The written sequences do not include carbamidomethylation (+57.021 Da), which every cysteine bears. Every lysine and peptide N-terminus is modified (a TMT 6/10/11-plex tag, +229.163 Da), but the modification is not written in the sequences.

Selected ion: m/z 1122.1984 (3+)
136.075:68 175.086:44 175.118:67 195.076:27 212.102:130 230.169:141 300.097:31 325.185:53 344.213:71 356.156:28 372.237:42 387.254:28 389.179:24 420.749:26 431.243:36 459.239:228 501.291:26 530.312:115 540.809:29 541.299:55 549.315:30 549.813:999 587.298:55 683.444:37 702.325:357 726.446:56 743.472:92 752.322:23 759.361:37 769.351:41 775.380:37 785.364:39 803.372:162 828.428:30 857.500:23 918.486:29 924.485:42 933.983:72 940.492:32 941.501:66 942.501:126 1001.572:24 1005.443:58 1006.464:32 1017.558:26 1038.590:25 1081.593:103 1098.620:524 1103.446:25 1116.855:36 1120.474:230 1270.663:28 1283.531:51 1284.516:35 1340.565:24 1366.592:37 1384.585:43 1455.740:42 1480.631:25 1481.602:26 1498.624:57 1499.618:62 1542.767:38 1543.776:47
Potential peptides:
* NDQDTW[+15.9949]DYTNPNLSGQGDPGSNPNKR	probable
Modified residues: oxidation on W6; Monoisotopic mass: 3363.5758 Da; Precursor error: -0.7 ppm; Matched intensity: 82%; Cleavages seen: 18 of 25; Neutral mass: 3363.573 Da
Matched peaks: y1+ at 175.118; y4+ at 743.472; y4++ at 372.237; y7+ at 1001.572; y7++ at 501.291; y8+ at 1098.620; y8++ at 549.813; y10+ at 1270.663; y12+ at 1455.740; y13+ at 1542.767; y14++ at 828.428; y16++ at 933.983; b1+ at 344.213; b2+ at 459.239; b3+ at 587.298; b4+ at 702.325; b5+ at 803.372; b6+ at 1005.443; b7+ at 1120.474; b8+ at 1283.531; b9+ at 1384.585; b10+ at 1498.624; y4-NH3+ at 726.446; y5-NH3++ at 420.749; y8-NH3+ at 1081.593; y8-H2O++ at 540.809; y8-NH3++ at 541.299; b5-H2O+ at 785.364; b7-NH3+ at 1103.446; b10-H2O+ at 1480.631; b10-NH3+ at 1481.602; a2+ at 431.243; a5+ at 775.380; internal NP at 212.102; internal PNL at 325.185; internal PGSN at 356.156; immonium Y at 136.075; whole tag at 230.169; b10+ isotope at 1499.618; y13+ isotope at 1543.776

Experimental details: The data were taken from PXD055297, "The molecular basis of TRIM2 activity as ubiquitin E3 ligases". The study covers Homo sapiens and Mus musculus. Experimental condition: method: TMT isobaric labelling, high pH reversed-phase fractionation, nanoLC-MS/MS DDA; fraction: fraction 7. Cleaved with trypsin. Which fragmentation method? HCD.